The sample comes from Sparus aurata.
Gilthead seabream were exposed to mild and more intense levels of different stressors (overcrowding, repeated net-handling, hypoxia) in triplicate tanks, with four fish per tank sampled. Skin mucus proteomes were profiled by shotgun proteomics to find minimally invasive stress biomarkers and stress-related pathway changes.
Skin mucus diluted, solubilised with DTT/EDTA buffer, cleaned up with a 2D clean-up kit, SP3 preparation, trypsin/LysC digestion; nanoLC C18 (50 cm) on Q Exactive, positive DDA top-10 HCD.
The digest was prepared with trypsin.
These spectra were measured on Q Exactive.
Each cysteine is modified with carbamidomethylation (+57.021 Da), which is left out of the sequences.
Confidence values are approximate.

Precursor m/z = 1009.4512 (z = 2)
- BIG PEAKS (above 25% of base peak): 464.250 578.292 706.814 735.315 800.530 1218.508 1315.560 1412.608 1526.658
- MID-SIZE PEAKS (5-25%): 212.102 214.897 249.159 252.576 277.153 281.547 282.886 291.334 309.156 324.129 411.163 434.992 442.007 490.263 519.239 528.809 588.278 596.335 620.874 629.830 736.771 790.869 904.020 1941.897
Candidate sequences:
* LYGSAGGPPPEGAESEQDEK, 90%
Calculated monoisotopic mass: 2016.8912 Da
Precursor mass error: -1.7 ppm
Intensity explained: 55%
Backbone bonds with an ion: 7 of 19
Taxon: Sparus aurata
Order not fixed by the main ion series: L1-Y2, G3-A5, P10-E14, S15-E16, Q17-K20
Identified fragments: 212.102 -> internal GGP, 249.159 -> a2, 277.153 -> b2, 309.156 -> internal GGPP, 519.239 -> y4, 588.278 -> b7-H2O, 706.814 -> y13++, 735.315 -> y6, 1218.508 -> y11, 1315.560 -> y12, 1412.608 -> y13, 1526.658 -> y15